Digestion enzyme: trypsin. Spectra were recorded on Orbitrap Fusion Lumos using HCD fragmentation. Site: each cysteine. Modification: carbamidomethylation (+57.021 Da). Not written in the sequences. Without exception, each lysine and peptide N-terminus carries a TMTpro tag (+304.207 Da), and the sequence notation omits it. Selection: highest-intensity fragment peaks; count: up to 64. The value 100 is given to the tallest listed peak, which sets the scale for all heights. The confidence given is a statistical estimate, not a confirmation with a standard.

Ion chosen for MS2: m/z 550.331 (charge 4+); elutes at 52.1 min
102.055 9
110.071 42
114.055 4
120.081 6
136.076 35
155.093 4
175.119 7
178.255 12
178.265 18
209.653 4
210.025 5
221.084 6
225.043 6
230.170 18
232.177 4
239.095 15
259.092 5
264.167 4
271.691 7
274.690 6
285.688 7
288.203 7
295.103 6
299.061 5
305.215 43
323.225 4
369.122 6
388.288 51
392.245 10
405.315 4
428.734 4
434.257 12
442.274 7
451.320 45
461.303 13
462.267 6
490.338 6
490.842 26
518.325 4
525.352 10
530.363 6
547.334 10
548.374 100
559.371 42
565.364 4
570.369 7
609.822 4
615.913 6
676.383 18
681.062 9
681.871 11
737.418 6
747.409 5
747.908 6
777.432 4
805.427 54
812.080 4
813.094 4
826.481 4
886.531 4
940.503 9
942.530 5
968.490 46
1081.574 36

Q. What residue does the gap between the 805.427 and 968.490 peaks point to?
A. The match is tyrosine (Y): gap 163.063, residue mass 163.063.

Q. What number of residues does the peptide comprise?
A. Peptide length = 10 residues.

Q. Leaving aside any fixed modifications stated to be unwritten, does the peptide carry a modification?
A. None to report.

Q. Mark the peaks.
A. 102.055 -> imm E, 110.071 -> imm H, 136.076 -> imm Y, 259.092 -> internal EE, 274.690 -> y2^2, 305.215 -> tag ion, 434.257 -> b1, 451.320 -> y1, 490.842 -> y3^2, 530.363 -> y2-H2O, 548.374 -> y2, 559.371 -> y4^2, 570.369 -> internal HK, 609.822 -> b7^2, 615.913 -> y5^2, 676.383 -> b3, 777.432 -> a4, 805.427 -> b4, 826.481 -> y8^2, 968.490 -> b5, 1081.574 -> b6

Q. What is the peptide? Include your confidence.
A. EIEEYIHKPK - high, 99%